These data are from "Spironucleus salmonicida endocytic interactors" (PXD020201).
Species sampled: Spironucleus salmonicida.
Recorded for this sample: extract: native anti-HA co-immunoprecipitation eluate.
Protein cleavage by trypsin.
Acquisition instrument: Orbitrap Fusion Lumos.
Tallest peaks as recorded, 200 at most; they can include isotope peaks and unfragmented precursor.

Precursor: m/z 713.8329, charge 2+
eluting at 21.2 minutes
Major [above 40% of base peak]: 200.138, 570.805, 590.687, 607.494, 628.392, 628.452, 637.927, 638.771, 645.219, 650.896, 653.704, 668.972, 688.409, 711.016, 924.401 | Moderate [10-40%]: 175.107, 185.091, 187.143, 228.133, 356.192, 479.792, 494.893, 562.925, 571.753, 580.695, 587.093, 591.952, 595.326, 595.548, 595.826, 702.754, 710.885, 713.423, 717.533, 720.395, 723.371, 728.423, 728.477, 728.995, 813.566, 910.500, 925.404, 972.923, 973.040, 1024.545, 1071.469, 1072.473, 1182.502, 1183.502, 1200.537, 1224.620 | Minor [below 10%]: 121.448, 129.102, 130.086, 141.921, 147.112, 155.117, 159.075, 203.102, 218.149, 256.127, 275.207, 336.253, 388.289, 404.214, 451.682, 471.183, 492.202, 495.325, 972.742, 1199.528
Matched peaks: 147.112 = y1+ +K; 404.214 = y3+ +QE; 924.401 = y8+; 1071.469 = y9+ +F; 1199.528 = y10+ +Q; 228.133 = b2+ +NI; 356.192 = b3+ +Q; 129.102 = y1-H2O+; 130.086 = y1-NH3+; 1182.502 = y10-NH3+; 200.138 = a2+; 925.404 = y8+ isotope; 1072.473 = y9+ isotope; 1183.502 = y10-NH3+ isotope; 1200.537 = y10+ isotope
Best candidate: NIQFGNEGYQEK [strong]
Elemental formula: C62H91N17O22; Calculated mass: 1425.6525 Da; Mass error: -0.8 ppm; Bond coverage: 5 of 11; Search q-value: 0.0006; From protein: Bromo domain-containing protein (SS50377_18717, V6LBN1); Position in protein: 800-811; Precursor neutral mass: 1425.651 Da